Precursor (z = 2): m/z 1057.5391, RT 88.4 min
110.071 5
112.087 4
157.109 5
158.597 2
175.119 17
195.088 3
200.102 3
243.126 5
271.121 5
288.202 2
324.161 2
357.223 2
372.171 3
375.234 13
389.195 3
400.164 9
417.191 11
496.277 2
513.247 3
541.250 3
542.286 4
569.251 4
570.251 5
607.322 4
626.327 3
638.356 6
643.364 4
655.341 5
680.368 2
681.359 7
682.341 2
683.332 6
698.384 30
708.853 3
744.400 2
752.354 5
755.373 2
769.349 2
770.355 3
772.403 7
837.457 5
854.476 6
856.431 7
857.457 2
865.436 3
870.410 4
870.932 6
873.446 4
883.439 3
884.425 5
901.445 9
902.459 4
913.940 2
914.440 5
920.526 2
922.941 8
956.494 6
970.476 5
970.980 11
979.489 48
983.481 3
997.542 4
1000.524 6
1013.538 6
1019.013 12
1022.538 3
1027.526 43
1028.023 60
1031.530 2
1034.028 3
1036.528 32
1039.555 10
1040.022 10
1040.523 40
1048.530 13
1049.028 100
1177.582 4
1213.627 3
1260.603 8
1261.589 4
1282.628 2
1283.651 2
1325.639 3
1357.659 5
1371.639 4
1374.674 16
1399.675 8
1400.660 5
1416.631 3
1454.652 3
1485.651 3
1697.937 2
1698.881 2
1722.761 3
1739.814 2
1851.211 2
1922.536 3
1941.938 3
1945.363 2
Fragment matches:
mz,ion
112.09,imm(R-NH3)
157.11,y1-H2O
175.12,y1
271.12,b2-NH3
288.20,y2
357.22,y3-H2O
375.23,y3
389.20,a3
400.16,b3-NH3
417.19,b3
513.25,b4-NH3
607.32,y10^2+
626.33,b5-NH3
643.36,b5
680.37,y6-H2O
681.36,y6-NH3
698.38,y6
708.85,b11^2+
755.37,b6-NH3
772.40,b6
837.46,y7-NH3
854.48,y7
873.45,a7
883.44,b7-H2O
884.43,b7-NH3
901.45,b7
913.94,b15^2+
914.44,b15^2+ isotope
970.48,b16^2+
970.98,y16-NH3^2+
979.49,y16^2+
983.48,b8-NH3
1000.52,b8
1048.53,precursor-H2O^2+
1049.03,precursor-NH3^2+
1213.63,y10
1260.60,b10
1325.64,y11-NH3
1399.68,b11-NH3
Match: RMELLEEVMERPPESIR (99%)
Molecular formula: C89H152N26O29S2
Calculated mass: 2113.0660 Da
Mass error: -1.1 ppm
Cleavages seen: 11 of 16
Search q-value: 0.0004

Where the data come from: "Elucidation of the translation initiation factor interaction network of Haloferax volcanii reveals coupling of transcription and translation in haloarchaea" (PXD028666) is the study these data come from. The sample analysed here came from Haloferax volcanii. The sample: material: cytoplasmic extract, nickel affinity eluate; extract: His6-tag co-affinity isolation, tryptic digest. Proteins were subjected to digestion with trypsin. MS/MS on LTQ Orbitrap Velos, fragmentation by HCD.